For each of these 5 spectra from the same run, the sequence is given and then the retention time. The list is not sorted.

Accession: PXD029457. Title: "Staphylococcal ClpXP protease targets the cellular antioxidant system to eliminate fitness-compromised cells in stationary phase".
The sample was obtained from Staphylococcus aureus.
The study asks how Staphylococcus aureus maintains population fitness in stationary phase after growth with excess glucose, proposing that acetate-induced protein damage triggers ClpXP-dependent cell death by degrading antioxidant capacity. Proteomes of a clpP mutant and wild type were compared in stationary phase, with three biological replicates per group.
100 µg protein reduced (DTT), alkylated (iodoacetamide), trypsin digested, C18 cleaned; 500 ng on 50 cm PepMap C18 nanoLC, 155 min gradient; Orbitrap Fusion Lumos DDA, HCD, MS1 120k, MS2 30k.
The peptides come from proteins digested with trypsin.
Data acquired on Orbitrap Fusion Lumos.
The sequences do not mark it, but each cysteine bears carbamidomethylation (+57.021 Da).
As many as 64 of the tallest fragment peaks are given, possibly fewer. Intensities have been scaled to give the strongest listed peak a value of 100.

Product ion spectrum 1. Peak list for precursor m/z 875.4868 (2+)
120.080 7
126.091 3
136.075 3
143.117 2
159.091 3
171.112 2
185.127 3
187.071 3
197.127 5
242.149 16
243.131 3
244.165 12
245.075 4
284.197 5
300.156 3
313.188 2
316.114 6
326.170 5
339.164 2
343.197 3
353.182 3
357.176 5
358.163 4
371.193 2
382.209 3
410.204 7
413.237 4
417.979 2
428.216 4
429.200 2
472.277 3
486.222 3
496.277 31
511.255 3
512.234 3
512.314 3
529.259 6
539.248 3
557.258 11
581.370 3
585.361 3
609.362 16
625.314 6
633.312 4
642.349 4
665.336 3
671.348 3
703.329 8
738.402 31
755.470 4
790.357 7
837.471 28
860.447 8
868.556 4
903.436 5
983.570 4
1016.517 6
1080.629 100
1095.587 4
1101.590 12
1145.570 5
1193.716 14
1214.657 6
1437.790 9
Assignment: AGLADEIPDIK(+42.01)IEVPK (90%)
Ions assigned: 126.091 is imm. K(ac)-NH3, 143.117 is imm. K(ac), 242.149 is b3, 244.165 is y2, 300.156 is int LAD, 313.188 is b4, 316.114 is int ADE, 326.170 is int IPD, 357.176 is int GLAD, 358.163 is int DEI, 410.204 is b5-H2O, 413.237 is int K(+42.01)IE, 428.216 is b5, 429.200 is int LADE, 472.277 is y4, 496.277 is int PDIK(+42.01), 529.259 is a6, 539.248 is b6-H2O, 557.258 is b6, 585.361 is y5, 609.362 is int PDIK(+42.01)I, 738.402 is int PDIK(+42.01)IE, 755.470 is y6, 868.556 is y7, 983.570 is y8, 1080.629 is y9, 1193.716 is y10, 1437.790 is y12
Recorded at 116.4 min

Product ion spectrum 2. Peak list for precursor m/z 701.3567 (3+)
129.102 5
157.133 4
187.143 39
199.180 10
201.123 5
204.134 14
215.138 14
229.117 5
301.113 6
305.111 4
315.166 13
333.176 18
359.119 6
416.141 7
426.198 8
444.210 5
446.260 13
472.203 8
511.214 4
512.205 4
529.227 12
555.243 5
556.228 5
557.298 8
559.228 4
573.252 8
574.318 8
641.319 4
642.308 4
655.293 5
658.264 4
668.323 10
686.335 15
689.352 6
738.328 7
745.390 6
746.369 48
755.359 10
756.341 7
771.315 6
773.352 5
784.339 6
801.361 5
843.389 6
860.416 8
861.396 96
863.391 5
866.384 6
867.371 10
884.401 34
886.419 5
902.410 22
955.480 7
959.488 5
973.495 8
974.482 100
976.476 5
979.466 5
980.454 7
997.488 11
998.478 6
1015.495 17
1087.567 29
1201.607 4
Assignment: TIEDNLSELILDGN(+0.98)QIEGK (98%)
Ions assigned: 129.102 is y1-H2O, 187.143 is a2, 201.123 is int LS, 204.134 is y2, 215.138 is b2, 229.117 is int LD, 301.113 is int GN(+0.98)Q, 315.166 is y3-H2O, 333.176 is y3, 359.119 is int EDN, 416.141 is int DGN(+0.98)Q, 444.210 is int NLSE, 446.260 is y4, 472.203 is int IEDN, 555.243 is b5-H2O, 556.228 is b5-NH3, 557.298 is y5-NH3, 573.252 is b5, 574.318 is y5, 668.323 is b6-H2O, 686.335 is b6, 689.352 is y6, 746.369 is y7, 755.359 is b7-H2O, 756.341 is b7-NH3, 843.389 is y8-H2O, 861.396 is y8, 884.401 is b8-H2O, 902.410 is b8, 974.482 is y9, 997.488 is b9-H2O, 998.478 is b9-NH3, 1015.495 is b9, 1087.567 is y10
Recorded at 123.8 min

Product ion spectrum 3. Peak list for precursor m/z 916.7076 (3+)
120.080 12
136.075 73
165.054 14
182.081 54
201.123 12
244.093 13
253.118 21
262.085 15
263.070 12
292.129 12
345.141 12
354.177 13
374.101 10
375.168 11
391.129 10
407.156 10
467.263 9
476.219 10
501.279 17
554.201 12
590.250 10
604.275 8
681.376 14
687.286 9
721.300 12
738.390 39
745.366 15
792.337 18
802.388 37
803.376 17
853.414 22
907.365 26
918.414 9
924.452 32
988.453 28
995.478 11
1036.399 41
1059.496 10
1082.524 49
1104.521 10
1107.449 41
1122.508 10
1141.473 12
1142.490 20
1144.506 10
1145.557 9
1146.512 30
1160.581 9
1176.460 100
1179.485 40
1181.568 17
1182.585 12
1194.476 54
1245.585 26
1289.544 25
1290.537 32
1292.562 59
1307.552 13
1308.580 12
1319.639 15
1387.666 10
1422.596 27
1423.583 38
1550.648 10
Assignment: DAYSFHADEASLDQTYQDM(+15.99)YQAY (99%)
Ions assigned: 120.080 is imm. F, 136.075 is imm. Y, 182.081 is y1, 253.118 is y2, 345.141 is int DQT, 391.129 is int QDM(+15.99), 407.156 is int YQD, 721.300 is b6, 792.337 is b7, 907.365 is b8, 1036.399 is b9, 1107.449 is b10, 1176.460 is b11-H2O, 1194.476 is b11, 1289.544 is b12-H2O, 1290.537 is b12-H2O isotope, 1307.552 is b12, 1422.596 is b13, 1423.583 is y11-H2O, 1550.648 is b14
Recorded at 97.6 min

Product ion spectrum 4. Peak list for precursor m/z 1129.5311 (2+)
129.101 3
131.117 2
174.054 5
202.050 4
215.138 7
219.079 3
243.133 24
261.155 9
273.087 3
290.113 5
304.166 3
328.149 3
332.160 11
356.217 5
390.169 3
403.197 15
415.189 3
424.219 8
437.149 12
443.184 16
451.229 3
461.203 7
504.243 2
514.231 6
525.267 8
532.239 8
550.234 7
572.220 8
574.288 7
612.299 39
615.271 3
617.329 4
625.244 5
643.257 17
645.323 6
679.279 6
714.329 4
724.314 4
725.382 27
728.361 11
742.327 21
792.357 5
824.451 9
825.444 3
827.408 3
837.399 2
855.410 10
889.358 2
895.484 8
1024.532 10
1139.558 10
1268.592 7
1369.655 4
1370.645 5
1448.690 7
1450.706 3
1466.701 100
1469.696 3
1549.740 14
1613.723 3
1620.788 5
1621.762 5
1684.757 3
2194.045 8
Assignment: LELW(+31.99)AM(+15.99)PTEDEAVISTYNK (90%)
Ions assigned: 129.101 is y1-H2O, 215.138 is a2, 219.079 is int AM(+15.99), 243.133 is b2, 261.155 is y2, 290.113 is int W(+31.99)A, 304.166 is int LW(+31.99)-CO, 328.149 is int PTE, 332.160 is int LW(+31.99), 356.217 is b3, 403.197 is int LW(+31.99)A, 424.219 is y3, 437.149 is int W(+31.99)AM(+15.99), 461.203 is int ELW(+31.99), 525.267 is y4, 532.239 is int ELW(+31.99)A, 550.234 is int LW(+31.99)AM(+15.99), 572.220 is int PTEDE, 574.288 is b4, 612.299 is y5, 617.329 is a5, 643.257 is int PTEDEA, 645.323 is b5, 725.382 is y6, 728.361 is b6-CH4SO, 792.357 is b6, 824.451 is y7, 895.484 is y8, 1024.532 is y9, 1139.558 is y10, 1268.592 is y11, 1369.655 is y12, 1448.690 is y13-H2O, 1466.701 is y13, 1549.740 is y14-CH4SO, 1613.723 is y14, 1684.757 is y15
Recorded at 93.0 min

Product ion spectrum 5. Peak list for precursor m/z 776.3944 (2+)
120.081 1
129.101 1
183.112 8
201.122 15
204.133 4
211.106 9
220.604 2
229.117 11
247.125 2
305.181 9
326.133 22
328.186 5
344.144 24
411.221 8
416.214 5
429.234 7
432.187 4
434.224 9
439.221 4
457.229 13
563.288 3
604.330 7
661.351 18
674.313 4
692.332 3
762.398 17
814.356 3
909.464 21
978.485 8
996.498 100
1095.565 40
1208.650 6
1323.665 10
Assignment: EVDLVSFTGGIETGK (90%)
Ions assigned: 120.081 is imm. F, 129.101 is y1-H2O, 201.122 is a2, 204.133 is y2, 211.106 is b2-H2O, 229.117 is b2, 305.181 is y3, 326.133 is b3-H2O, 328.186 is int VDL, 344.144 is b3, 416.214 is y4-H2O, 429.234 is a4, 434.224 is y4, 439.221 is b4-H2O, 457.229 is b4, 604.330 is y6, 661.351 is y7, 762.398 is y8, 909.464 is y9, 978.485 is y10-H2O, 996.498 is y10, 1095.565 is y11, 1208.650 is y12, 1323.665 is y13
Recorded at 89.8 min